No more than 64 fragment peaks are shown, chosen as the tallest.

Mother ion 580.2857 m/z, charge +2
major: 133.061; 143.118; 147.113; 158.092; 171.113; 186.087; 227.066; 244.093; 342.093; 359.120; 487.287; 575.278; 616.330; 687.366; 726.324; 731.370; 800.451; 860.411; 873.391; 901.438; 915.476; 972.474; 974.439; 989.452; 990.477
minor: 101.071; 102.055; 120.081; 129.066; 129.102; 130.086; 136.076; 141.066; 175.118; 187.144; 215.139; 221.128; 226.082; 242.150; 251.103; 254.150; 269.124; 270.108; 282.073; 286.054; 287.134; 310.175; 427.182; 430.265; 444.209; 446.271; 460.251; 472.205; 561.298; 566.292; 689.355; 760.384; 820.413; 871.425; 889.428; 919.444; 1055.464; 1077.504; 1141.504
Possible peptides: {"AVEEGVDEVGR": "99%"}
PTMs: none
Molecular formula: C47H78N14O20
Mass error: +4.5 ppm
Share of listed intensity explained: 21%
Precursor neutral mass: 1158.557 Da
Explained peaks:
102.055: Imm-E
143.118: a2
158.092: y1-17
171.113: b2
175.118: y1
460.251: y4
575.278: y5
731.370: y7
860.411: y8
989.452: y9

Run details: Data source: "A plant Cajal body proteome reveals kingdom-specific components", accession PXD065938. The analysed material came from Nicotiana benthamiana. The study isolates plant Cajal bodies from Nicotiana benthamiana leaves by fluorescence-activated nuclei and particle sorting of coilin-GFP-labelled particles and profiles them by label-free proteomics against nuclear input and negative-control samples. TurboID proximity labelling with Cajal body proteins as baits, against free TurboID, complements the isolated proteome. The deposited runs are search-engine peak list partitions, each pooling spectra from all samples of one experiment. Enzyme: trypsin. The peak lists were processed by MaxQuant, which moves fragments of known charge to their 1+ m/z.